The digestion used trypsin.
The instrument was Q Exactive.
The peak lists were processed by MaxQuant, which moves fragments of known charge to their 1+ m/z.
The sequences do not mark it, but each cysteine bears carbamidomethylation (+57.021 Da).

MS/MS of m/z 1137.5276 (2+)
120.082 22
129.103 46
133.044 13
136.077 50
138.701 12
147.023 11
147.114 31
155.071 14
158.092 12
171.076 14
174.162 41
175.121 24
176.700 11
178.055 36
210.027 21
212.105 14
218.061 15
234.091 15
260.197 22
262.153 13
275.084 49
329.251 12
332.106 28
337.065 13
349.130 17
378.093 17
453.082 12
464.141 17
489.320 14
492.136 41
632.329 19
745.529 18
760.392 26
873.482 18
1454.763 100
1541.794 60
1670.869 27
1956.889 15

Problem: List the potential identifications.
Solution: NCGCLGASPNLEQLQEENLK
Conf.: 99%
Other contenders: -

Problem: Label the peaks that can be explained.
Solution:
y1 147.114
y2 260.197
y5 632.329
y6 760.392
y7 873.482
y12 1454.763
y13 1541.794
b2 275.084
b3 332.106
b4 492.136
y1-H2O 129.103
a4 464.141
internal PN 212.105
internal CG 218.061
internal CGC 378.093
imm. C(cam) 133.044

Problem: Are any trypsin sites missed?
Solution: None.

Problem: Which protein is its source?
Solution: Arginine--tRNA ligase, cytoplasmic (RARS1, P54136), residues 31 to 50.

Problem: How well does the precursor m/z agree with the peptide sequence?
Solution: Using the theoretical m/z of 1137.5281, one obtains an error of -0.4 ppm.

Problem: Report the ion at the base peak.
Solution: It is y12 at m/z 1454.763: the last 12 residues (PNLEQLQEENLK), charge 1+.